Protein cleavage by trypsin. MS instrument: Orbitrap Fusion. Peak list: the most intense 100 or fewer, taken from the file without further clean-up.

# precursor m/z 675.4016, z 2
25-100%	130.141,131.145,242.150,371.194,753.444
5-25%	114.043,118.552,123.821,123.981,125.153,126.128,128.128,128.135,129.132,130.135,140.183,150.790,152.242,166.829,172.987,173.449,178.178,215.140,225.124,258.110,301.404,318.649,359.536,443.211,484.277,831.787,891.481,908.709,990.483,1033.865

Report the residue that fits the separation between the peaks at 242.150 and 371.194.
gap=129.044; residue=glutamate (E); residue mass=129.043

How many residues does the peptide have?
9 residues.

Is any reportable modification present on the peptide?
Yes, specifically a TMTpro tag on K9.

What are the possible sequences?
LQEILTNSK(tmtpro) (0.98)

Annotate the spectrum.
| m/z | ion |
|---|---|
| 242.150 | b2 |
| 371.194 | b3 |
| 131.145 | tag reporter |
| 753.444 | y4 |
| 130.141 | tag reporter |
| 258.110 | internal QE |
| 484.277 | b4 |
| 225.124 | b2-17 |
| 215.140 | internal LT |
| 126.128 | tag reporter |
| 129.132 | tag reporter |
| 128.128 | tag reporter |
| 128.135 | tag reporter |
| 130.135 | tag reporter |

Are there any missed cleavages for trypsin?
No site was missed.

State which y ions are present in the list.
y4.

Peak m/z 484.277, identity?
For m/z 484.277, the assignment is b4: the first 4 residues (LQEI), charge 1+.